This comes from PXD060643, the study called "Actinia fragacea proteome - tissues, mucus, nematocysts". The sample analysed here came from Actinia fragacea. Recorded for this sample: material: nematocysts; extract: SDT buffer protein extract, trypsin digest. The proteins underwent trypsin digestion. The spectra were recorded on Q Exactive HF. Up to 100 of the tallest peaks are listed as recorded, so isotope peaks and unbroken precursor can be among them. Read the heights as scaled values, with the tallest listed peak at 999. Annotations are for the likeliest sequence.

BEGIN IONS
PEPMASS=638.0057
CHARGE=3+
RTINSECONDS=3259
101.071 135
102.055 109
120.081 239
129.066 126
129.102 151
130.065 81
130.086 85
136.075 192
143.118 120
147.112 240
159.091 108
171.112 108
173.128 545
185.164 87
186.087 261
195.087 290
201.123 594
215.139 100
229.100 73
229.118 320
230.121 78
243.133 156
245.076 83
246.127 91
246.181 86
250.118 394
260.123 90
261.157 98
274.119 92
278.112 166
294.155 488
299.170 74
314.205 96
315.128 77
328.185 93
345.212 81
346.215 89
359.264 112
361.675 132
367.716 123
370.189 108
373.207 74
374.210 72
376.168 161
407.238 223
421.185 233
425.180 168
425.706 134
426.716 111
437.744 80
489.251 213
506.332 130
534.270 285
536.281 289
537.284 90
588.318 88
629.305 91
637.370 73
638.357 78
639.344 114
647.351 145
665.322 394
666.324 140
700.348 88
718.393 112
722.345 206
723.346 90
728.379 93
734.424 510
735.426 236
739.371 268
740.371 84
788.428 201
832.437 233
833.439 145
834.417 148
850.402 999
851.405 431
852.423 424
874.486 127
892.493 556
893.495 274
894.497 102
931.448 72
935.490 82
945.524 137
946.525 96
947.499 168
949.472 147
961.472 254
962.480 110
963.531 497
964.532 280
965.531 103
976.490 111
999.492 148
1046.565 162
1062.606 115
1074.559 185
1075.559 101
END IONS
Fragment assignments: y1 +K at 147.112; y2 +V at 246.181; y3 +L at 359.264; y4 +F at 506.332; y6 +PM at 734.424; y6^2 at 367.716; y8 +GT at 892.493; y9 +A at 963.531; y10 +V at 1062.606; b2 +GH at 195.087; b3 +V at 294.155; b4 +I at 407.238; b5 +E at 536.281; b6 +E at 665.322; b7 +G at 722.345; b7^2 at 361.675; b8 +Q at 850.402; b8^2 at 425.706; b9 +V at 949.472; y1-H2O at 129.102; y1-NH3 at 130.086; y8-H2O at 874.486; y8-H2O^2 at 437.744; y9-H2O at 945.524; internal-AG at 129.066; internal-VA-CO at 143.118; internal-VA at 171.112; internal-GQ at 186.087; internal-IE-CO at 215.139; internal-PM at 229.100; internal-IE at 243.133; internal-FL at 261.157; internal-QVA at 299.170; internal-EGQ at 315.128; internal-PMF at 376.168; internal-PMFL at 489.251; internal-PMFLV at 588.318; imm. Q at 101.071; imm. E at 102.055; imm. F at 120.081; b5 iso1 at 537.284; b6 iso1 at 666.324; b7 iso1 at 723.346; y6 iso1 at 735.426; b8 iso1 at 851.405; y8 iso1 at 893.495; y8 iso2 at 894.497; y9-H2O iso1 at 946.525; y9 iso1 at 964.532; y9 iso2 at 965.531
Best hit: GHVIEEGQVAGTPMFLVK
Reliability: confident, 99%
Molecular formula: C86H138N22O25S
Bond coverage: 14 of 17
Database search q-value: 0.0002
Source protein: Translation elongation factor 2-like (LOC116294198, A0A6P8HY58)
Location: 751-768